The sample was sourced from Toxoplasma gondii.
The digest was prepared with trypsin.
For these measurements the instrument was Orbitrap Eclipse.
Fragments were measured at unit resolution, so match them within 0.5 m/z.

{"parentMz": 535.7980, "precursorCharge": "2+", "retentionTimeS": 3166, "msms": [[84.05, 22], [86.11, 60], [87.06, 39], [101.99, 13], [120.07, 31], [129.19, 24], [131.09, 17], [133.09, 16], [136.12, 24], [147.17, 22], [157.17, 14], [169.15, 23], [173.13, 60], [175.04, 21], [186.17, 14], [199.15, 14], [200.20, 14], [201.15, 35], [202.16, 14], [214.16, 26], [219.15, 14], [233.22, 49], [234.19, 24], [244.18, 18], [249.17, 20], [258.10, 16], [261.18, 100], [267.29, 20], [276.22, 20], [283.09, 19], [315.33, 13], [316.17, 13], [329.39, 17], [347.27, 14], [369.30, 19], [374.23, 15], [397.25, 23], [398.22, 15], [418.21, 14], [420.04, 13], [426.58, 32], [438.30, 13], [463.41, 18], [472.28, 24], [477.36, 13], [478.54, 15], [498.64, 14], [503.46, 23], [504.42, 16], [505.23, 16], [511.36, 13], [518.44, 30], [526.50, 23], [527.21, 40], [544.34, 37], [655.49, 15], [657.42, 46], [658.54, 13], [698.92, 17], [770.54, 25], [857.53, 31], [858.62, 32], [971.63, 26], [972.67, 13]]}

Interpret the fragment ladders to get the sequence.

Precursor m/z = 535.7980, charge = 2+, neutral mass = 1069.581 Da.

With water plus a proton (19.018) as the starting point, the y ladder from the C-terminus reads:
y1 147.17: +128.15 = K/Q
y2 234.19: +87.02 = S
y3 397.25: +163.06 = Y
y4 544.34: +147.09 = F
y5 657.42: +113.08 = L/I
y6 770.54: +113.12 = L/I
y7 857.53: +86.99 = S
y8 971.63: +114.10 = N
Delta mass, final y ion to intact peptide (MH+): 98.96 = V

Match = VNSLIFYSK, mass (calc.) = 1069.581 Da. The masses do not tell L from I or K from Q, so that choice is not read from the ladders.

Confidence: confident, 99%
Peak identities: {"L/I immonium": 86.11, "F immonium": 120.07, "y1-H2O": 129.19, "Y immonium": 136.12, "y1": 147.17, "a2": 186.17, "b2": 214.16, "y2": 234.19, "y5(2+)": 329.39, "y3": 397.25, "precursor-H2O(2+)": 527.21, "y4": 544.34, "y5": 657.42, "y5 13C": 658.54, "y6": 770.54, "y7": 857.53, "y8": 971.63, "y8 13C": 972.67}